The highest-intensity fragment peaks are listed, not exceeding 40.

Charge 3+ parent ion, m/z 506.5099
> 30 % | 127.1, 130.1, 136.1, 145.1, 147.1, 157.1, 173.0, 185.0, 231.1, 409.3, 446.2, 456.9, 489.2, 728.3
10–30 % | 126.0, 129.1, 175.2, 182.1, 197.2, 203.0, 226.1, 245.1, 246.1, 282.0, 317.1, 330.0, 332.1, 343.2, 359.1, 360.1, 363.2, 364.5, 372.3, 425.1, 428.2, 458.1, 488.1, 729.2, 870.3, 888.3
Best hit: GDDDEES(ph)DEEAVK, secure, 99%
Mods: phosphorylation on S7
Calculated monoisotopic mass: 1516.5090 Da
Mass error: -0.8 ppm
Protein's organism: Mus musculus
Precursor neutral mass: 1516.508 Da
Order not shown by the fragments: G1-D2, D3-E9, A11-V12
Annotated peaks:
  147.1 y1+
  317.1 y3+
  446.2 y4+
  173.0 b2+
  129.1 y1-H2O+
  130.1 y1-NH3+
  428.2 y4-H2O+
  888.3 y8-H3PO4+
  488.1 b9-H3PO4++
  145.1 a2+

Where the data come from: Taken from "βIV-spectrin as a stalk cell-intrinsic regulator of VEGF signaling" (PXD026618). Biological source: Mus musculus. Sample details: material: endothelial cells; extract: phosphopeptide enrichment, TiO2. Run on Orbitrap Fusion Lumos. Low-resolution MS/MS; allow 0.5 m/z on fragment masses.